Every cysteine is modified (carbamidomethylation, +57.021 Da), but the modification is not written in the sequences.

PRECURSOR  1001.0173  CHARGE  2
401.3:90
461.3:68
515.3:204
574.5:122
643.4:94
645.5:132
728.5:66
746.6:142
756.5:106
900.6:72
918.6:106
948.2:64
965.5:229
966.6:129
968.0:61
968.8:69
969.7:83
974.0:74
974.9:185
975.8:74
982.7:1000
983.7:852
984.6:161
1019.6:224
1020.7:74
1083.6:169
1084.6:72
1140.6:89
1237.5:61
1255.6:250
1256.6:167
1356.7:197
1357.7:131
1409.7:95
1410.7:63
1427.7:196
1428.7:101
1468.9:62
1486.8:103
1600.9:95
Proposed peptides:
1. ALYLIATN[+0.9840]GTPELQNPER [high, 98%]
PTMs: deamidation on N8; Elemental formula: C88H141N23O30; Matched intensity: 71%; Cleavages seen: 11 of 17; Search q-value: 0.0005; Measured neutral mass: 2000.020 Da
Ion assignments:
- 982.7: y(8)
- 1255.6: y(11)
- 965.5: y(8)-NH3 or y(17)^2
- 1019.6: b(10)
- 515.3: y(4)
- 1356.7: y(12)
- 1427.7: y(13)
- 1083.6: y(9)
- 1256.6: y(11) M+1
- 746.6: b(7)
- 645.5: b(6)
- 1357.7: y(12) M+1
- 574.5: b(5)
- 756.5: y(6)
- 918.6: b(9)
- 1486.8: b(14)
- 1428.7: y(13) M+1
- 1600.9: b(15)
- 1409.7: y(13)-H2O
- 643.4: y(5)
- 401.3: y(3)
- 1140.6: y(10)
- 1020.7: b(10) M+1
- 900.6: b(9)-H2O
- 1084.6: y(9) M+1
- 461.3: b(4)
- 728.5: b(7)-H2O
- 1468.9: b(14)-H2O
- 1237.5: y(11)-H2O

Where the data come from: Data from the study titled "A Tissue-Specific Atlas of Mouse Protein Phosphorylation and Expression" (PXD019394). The sample was prepared from Mus musculus. Recorded for this sample: run type: fraction series; material: brain; extract: whole proteome, in-gel tryptic digest; fraction: 7. The sample was digested using trypsin. The spectra come from LTQ Orbitrap, and fragmentation was by CID. Expect fragment mass errors of up to 0.5 m/z.